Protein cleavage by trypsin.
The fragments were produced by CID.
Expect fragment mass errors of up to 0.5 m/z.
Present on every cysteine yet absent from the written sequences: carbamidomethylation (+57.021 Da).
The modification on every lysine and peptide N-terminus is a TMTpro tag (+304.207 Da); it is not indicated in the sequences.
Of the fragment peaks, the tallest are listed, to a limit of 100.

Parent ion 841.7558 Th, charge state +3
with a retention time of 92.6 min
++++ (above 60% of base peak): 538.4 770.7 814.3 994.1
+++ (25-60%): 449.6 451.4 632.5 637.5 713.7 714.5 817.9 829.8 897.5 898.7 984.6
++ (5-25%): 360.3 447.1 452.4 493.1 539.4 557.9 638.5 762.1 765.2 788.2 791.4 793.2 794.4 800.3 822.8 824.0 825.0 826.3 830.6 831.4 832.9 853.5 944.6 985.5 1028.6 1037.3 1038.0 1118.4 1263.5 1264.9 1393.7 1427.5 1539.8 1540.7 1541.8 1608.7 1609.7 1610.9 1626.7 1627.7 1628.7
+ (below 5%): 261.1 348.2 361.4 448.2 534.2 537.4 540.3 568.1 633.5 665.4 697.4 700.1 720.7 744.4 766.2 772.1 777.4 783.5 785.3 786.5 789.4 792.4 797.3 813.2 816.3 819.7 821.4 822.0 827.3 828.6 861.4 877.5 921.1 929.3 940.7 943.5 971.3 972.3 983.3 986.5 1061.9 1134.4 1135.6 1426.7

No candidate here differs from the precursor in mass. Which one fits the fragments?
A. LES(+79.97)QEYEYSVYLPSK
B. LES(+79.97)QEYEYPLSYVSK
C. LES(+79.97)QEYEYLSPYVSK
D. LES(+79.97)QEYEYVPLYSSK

Answer: C

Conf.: 85%
Alternative assignments: LESQEY(+79.97)EYLSPYVSK	15%
Peak annotations (top candidate): b10^2+ 814.3, y2 538.4, b9^2+ 770.7, y5 897.5, y5^2+ 449.6, y1 451.4, b8^2+ 713.7, y6 984.6, b7^2+ 632.5, y3 637.5, y2 M+1 539.4, y6^2+ 493.1, b10-NH3 1609.7, b9 M+1 1540.7, b9 1539.8, b7 1263.5, b10 1626.7, b14^2+ 1037.3, b10-H2O 1608.7, y1 M+1 452.4, y3 M+1 638.5, b10-NH3 M+1 1610.9, b11-H2O^2+ 853.5, b6 1134.4, y4-NH3 783.5, b8 1426.7